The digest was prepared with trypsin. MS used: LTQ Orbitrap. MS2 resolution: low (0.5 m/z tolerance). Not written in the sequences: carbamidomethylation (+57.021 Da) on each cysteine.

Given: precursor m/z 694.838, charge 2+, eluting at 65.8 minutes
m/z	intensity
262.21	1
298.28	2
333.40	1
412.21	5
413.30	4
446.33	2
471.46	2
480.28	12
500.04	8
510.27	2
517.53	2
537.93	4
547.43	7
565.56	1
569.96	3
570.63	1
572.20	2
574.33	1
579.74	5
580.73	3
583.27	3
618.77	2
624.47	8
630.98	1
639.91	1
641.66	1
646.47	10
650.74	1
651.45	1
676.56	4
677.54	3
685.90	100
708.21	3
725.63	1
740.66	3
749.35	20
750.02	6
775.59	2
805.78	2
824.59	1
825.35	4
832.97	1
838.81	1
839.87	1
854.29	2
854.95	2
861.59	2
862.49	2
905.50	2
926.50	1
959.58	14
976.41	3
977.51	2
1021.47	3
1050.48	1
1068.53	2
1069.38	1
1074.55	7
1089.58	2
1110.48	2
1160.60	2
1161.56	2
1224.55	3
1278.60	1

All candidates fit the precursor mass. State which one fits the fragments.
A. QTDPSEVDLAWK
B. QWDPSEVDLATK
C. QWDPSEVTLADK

Best fit: C

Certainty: 99%
Explained peaks: 547.43 y5, 646.47 y6, 775.59 y7, 959.58 y9, 480.28 y9++, 1074.55 y10, 537.93 y10++, 412.21 b3-H2O, 825.35 b7-NH3, 1224.55 b11-H2O, 685.90 precursor-H2O++